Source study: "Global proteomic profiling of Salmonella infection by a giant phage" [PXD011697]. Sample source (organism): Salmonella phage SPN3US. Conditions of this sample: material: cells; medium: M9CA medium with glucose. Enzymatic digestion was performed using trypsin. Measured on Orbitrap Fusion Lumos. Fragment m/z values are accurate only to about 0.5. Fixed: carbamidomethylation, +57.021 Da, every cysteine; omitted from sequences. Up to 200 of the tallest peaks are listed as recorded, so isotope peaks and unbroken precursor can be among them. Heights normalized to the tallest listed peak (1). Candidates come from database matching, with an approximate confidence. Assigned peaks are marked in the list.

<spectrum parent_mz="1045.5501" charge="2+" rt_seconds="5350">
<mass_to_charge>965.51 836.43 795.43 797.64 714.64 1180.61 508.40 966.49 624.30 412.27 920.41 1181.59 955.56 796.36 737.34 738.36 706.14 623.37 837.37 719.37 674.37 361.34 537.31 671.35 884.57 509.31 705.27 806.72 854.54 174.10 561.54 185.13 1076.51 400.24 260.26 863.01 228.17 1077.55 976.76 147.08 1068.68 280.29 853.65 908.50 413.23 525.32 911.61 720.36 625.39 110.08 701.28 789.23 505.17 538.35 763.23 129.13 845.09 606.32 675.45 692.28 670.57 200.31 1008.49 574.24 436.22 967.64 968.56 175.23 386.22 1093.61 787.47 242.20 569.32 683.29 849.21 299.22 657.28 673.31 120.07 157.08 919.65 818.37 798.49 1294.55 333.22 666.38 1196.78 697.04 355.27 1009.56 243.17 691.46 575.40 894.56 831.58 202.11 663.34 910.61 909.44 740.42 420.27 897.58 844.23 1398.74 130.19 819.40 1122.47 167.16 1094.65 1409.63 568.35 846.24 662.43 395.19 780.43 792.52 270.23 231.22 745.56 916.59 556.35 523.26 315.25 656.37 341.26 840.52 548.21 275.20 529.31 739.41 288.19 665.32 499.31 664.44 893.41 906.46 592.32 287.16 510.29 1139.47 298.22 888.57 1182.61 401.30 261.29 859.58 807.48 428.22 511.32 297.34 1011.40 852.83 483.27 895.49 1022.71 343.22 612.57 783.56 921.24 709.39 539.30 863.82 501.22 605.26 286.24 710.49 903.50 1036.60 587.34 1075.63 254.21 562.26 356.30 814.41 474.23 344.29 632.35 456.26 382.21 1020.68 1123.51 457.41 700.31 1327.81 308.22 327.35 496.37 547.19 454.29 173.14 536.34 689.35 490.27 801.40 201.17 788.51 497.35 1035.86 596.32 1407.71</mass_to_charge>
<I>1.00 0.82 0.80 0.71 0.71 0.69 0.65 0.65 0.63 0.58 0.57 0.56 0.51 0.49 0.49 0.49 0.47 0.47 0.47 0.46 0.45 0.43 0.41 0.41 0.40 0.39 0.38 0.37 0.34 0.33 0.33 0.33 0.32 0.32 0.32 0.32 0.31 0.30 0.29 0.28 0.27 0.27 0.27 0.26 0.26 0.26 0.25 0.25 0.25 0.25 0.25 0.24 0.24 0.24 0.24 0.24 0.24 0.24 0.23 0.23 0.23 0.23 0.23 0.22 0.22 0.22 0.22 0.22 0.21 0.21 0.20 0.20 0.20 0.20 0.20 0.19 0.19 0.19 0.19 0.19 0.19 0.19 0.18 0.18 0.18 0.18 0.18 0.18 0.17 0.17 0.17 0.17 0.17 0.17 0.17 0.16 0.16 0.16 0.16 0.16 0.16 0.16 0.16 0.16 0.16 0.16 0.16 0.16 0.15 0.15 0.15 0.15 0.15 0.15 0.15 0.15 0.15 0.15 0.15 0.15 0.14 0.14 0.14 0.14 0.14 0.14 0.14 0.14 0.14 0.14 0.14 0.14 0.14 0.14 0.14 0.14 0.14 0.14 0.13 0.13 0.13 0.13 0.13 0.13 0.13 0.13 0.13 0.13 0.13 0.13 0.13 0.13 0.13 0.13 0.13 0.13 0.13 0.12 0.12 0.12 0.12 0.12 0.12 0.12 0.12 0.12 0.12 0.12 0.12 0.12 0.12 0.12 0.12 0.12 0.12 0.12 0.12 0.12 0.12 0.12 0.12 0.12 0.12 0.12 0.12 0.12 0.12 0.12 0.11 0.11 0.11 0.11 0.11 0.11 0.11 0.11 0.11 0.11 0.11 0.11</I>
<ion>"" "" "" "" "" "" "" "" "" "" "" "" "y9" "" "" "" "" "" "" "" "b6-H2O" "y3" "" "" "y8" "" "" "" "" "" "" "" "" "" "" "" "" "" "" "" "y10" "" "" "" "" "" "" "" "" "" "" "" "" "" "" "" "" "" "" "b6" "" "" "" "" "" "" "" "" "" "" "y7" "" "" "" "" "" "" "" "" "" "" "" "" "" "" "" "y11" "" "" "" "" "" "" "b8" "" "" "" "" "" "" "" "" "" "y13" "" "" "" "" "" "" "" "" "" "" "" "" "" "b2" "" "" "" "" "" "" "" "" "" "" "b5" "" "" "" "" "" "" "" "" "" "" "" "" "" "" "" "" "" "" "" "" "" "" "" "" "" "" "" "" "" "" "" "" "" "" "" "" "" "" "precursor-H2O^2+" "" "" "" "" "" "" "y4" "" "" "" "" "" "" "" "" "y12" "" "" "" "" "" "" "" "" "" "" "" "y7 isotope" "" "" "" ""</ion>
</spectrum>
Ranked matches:
1) TELNAYAMQIAPTLVIADR [0.90]
Mods: none | Theoretical neutral mass: 2089.0878 Da | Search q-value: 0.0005 | Neutral mass: 2089.086 Da | Residues the ladder does not order: T1-E2, L3-A5, T13-V15, A17-R19